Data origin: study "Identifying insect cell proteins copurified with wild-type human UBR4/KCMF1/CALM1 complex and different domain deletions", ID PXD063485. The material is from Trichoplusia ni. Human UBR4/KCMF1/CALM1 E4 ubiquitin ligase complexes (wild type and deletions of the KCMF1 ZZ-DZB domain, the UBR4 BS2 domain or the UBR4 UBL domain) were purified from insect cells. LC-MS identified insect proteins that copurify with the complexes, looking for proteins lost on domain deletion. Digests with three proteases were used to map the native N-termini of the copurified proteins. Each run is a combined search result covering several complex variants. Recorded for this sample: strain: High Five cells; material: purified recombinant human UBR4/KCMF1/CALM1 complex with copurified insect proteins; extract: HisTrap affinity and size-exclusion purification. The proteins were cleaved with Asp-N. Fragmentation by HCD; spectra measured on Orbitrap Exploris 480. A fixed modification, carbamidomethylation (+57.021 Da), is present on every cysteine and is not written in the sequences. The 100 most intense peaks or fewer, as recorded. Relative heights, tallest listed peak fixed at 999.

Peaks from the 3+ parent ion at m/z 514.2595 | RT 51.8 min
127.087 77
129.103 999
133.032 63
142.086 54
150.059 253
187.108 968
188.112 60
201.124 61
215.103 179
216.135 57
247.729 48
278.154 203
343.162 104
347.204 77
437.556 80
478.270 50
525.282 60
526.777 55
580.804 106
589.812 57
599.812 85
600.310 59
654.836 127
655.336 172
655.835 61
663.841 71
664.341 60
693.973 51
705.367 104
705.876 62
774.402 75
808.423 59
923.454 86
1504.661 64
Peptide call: DVQFKN[Deamidated]DSKSIKM, 98%
Modifications: deamidation on N6 | Precursor mass error: -2.3 ppm | Share of listed intensity explained: 59% | Protein: Kinesin-like protein KIF20B isoform X1 (LOC113499871, A0A7E5W7P1) | Location: 761-773 | Observed mass: 1539.757 Da | Order taken from the database: D1-V2, F4-K5, S8-K9, S10-I11
Explained peaks: a2 (187.108) | y1 (150.059) | y2 (278.154) | b2 (215.103) | y11-H2O(2+) iso1 (655.336) | y11-H2O(2+) (654.836) | b3 (343.162) | y8 (923.454) | y10(2+) (599.812) | y6(2+) (347.204) | y11(2+) (663.841) | int. SI (201.124) | y11-H2O(2+) iso2 (655.835) | y11(2+) iso1 (664.341) | a2 iso1 (188.112) | y10(2+) iso1 (600.310) | y7 (808.423) | int. SK (216.135) | y4 (478.270)